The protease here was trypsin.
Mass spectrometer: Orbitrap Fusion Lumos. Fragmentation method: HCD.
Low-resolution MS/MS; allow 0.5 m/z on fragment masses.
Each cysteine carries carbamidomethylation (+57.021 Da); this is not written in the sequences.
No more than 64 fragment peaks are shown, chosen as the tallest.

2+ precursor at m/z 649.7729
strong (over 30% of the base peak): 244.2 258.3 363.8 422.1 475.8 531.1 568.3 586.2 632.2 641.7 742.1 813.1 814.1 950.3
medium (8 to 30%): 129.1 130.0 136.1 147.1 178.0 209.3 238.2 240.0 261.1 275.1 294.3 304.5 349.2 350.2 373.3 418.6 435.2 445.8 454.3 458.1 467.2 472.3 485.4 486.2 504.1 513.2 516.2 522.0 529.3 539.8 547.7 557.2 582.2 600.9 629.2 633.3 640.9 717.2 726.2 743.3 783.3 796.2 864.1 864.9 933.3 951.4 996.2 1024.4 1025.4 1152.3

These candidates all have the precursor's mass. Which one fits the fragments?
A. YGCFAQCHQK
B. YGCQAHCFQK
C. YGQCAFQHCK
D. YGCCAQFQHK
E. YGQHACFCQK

E, which is YGQHACFCQK.

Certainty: confident
What each peak is: 129.1 is y1-H2O+; 147.1 is y1+; 275.1 is y2+; 349.2 is b3+; 435.2 is y3+; 475.8 is y7++; 486.2 is b4+; 539.8 is y8++; 557.2 is b5+; 568.3 is y9++; 582.2 is y4+; 640.9 is precursor-H2O++; 641.7 is precursor-NH3++; 717.2 is b6+; 742.1 is y5+; 813.1 is y6+; 814.1 is y6+ M+1; 864.1 is b7+; 933.3 is y7-NH3+; 950.3 is y7+; 951.4 is y7+ M+1; 1024.4 is b8+; 1025.4 is b8+ M+1; 1152.3 is b9+